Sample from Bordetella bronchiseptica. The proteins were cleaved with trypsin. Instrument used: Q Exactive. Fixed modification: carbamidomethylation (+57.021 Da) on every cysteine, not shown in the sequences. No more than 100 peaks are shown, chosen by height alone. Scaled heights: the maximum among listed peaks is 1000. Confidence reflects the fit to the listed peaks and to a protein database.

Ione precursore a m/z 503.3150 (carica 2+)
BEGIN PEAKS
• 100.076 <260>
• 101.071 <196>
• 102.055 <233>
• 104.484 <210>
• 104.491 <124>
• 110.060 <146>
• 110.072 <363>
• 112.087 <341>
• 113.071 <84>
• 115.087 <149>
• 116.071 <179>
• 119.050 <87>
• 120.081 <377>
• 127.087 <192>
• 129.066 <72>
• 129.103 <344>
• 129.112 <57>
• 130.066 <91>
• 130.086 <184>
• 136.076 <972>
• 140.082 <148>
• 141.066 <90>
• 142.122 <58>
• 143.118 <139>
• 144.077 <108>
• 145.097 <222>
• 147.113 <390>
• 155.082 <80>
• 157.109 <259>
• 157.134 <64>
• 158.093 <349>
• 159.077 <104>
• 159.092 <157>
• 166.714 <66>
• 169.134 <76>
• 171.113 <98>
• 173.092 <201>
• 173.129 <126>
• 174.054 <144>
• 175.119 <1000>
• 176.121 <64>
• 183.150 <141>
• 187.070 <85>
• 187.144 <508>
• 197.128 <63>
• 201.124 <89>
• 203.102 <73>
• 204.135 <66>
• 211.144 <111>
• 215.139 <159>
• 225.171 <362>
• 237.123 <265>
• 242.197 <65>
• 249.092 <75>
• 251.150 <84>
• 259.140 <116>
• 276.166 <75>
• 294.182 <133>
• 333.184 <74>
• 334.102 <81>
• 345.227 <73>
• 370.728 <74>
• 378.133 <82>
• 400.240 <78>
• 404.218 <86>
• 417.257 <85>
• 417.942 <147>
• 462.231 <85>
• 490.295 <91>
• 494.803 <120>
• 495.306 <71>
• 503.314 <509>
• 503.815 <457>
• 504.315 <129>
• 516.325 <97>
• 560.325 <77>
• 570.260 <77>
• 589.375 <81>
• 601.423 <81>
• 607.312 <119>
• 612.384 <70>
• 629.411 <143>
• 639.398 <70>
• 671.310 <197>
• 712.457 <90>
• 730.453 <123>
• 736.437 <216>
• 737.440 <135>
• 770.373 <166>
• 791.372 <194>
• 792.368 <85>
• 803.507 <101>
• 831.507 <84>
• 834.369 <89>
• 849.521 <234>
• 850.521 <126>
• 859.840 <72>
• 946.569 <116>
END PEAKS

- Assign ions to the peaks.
  175.119 y1, 276.166 y2, 490.295 y4, 589.375 y5, 736.437 y6, 849.521 y7, 417.257 b3, 516.325 b4, 629.411 b5, 730.453 b6, 831.507 b7, 157.109 y1-H2O, 158.093 y1-NH3, 259.140 y2-NH3, 400.240 b3-NH3, 612.384 b5-NH3, 712.457 b6-H2O, 129.112 a1, 242.197 a2, 803.507 a7, 494.803 precursor-NH3++, 503.314 precursor++, 112.087 imm. R-NH3, 120.081 imm. F, 176.121 y1 isotope, 495.306 precursor-NH3++ isotope, 503.815 precursor++ isotope, 504.315 precursor++ 2nd isotope, 737.440 y6 isotope, 850.521 y7 isotope

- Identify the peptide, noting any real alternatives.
  RLFVLTTR
Assignment confidence: very strong

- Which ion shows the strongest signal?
  What appears at m/z 175.119 is y1, namely the last residue (R), charge 1+.

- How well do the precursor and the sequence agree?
  Theory gives m/z 503.3138; the error is then +2.3 ppm.

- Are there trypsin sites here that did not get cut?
  1 skipped, after R1.

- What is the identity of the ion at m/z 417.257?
  Peak m/z 417.257 -> b3: the first 3 residues (RLF), charge 1+.